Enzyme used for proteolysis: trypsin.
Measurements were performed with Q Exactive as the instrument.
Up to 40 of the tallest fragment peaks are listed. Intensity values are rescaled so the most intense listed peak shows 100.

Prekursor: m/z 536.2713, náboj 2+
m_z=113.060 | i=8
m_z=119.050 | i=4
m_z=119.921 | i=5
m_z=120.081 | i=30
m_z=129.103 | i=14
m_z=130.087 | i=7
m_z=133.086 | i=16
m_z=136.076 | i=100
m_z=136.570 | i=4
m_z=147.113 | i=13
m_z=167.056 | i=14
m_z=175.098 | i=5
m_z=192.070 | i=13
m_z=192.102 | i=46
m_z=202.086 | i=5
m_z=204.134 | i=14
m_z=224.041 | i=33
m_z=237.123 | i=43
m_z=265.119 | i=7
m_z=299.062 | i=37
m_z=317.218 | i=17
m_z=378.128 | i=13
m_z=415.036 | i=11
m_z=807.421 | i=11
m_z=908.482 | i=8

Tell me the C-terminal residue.
K = lysine.

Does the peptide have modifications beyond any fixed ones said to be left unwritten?
No, none.

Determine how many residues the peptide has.
9 amino acid residues.

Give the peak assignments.
147.113 (y1), 204.134 (y2), 317.218 (y3), 807.421 (y7), 908.482 (y8), 265.119 (b2), 129.103 (y1-H2O), 130.087 (y1-NH3), 237.123 (a2), 378.128 (internal-FDD), 120.081 (immonium F), 136.076 (immonium Y)

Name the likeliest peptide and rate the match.
YTFDDIIGK
Est. probability: 99%

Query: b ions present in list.
b2.